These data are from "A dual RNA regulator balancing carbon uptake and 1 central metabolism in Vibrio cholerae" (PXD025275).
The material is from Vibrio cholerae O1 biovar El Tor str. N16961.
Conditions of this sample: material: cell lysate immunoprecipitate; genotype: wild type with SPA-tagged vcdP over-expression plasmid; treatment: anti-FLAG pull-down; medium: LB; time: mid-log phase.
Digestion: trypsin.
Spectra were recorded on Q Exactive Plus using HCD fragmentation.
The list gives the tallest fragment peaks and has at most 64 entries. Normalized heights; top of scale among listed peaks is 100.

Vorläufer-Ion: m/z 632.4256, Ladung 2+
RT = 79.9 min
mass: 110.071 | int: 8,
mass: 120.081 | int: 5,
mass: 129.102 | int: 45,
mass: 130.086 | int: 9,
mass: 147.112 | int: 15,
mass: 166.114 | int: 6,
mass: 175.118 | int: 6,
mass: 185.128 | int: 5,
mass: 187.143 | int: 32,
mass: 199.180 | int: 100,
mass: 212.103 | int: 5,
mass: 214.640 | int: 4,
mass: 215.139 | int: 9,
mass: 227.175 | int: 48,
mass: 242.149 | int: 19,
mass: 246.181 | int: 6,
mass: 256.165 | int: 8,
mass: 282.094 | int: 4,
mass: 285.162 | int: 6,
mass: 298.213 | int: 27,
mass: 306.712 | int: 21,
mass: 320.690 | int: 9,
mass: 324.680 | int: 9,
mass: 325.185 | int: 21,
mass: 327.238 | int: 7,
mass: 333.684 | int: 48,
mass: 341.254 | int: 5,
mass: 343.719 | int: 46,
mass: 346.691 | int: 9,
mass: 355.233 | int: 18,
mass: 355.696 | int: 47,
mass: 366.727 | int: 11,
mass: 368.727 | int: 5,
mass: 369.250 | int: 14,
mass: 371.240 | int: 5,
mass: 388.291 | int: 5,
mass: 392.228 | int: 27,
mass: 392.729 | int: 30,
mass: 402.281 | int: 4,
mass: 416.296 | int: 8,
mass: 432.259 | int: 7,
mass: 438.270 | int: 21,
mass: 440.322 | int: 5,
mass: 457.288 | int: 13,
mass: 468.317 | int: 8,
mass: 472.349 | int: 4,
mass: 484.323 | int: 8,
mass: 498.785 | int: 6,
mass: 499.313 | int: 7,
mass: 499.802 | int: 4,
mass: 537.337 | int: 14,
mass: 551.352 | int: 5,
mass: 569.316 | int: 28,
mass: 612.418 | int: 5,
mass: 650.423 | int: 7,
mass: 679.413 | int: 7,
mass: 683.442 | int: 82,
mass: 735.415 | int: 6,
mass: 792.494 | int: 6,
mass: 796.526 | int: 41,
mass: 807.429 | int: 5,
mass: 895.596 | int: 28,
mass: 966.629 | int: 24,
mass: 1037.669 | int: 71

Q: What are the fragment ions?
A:
mz,ion
129.102,y_1-H2O
130.086,y_1-NH3
147.112,y_1
185.128,internal IA
199.180,a_2
212.103,internal PN
227.175,b_2
242.149,internal AAV
246.181,y_2
256.165,internal IAA
298.213,b_3
325.185,internal LPN
341.254,y_3-H2O
355.233,internal IAAV
369.250,b_4
438.270,internal LPNL
440.322,a_5
468.317,b_5
472.349,y_4
537.337,internal PNLLV
683.442,y_6
792.494,b_8
796.526,y_7
895.596,y_8
966.629,y_9
1037.669,y_10

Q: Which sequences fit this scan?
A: LIAAVLPNLLVK
Confidence in the match: 0.99
Other candidates: none found

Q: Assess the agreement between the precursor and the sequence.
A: +3.2 ppm, based on a calculated m/z of 632.4236.

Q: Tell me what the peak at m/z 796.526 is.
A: The signal at m/z 796.526 is annotated y_7: the last 7 residues (LPNLLVK), charge 1+.

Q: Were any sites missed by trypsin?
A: No, none.

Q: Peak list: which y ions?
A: y1, y2, y4, y6, y7, y8, y9 and y10.